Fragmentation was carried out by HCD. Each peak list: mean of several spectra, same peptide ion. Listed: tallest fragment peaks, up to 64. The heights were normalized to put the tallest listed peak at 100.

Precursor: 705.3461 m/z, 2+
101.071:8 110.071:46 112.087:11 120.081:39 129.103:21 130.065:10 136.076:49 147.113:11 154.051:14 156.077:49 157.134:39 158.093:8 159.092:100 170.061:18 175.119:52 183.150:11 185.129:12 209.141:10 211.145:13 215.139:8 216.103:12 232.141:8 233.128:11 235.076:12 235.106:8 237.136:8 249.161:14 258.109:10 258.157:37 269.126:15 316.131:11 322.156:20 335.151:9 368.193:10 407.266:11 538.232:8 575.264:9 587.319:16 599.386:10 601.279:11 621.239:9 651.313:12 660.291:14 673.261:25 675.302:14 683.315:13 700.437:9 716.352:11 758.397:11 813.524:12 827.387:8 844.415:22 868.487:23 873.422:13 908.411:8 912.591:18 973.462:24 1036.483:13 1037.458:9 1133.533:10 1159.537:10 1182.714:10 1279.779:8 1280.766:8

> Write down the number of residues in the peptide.
Residue count: 11.

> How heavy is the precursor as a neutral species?
The neutral mass is 1408.678 Da, from (m/z − 1.00728) × 2.

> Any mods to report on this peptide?
No, nothing to report.

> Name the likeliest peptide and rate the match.
YIPYDFELHGR (almost certain, 99%)

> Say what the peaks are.
175.119 -> y1, 136.076 -> imm Y, 110.071 -> imm H, 120.081 -> imm F, 249.161 -> a2, 873.422 -> y7, 1036.483 -> y8, 758.397 -> y6, 112.087 -> imm R-NH3, 1133.533 -> y9, 158.093 -> y1-NH3, 232.141 -> y2

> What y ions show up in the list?
y1, y2, y6, y7, y8 and y9.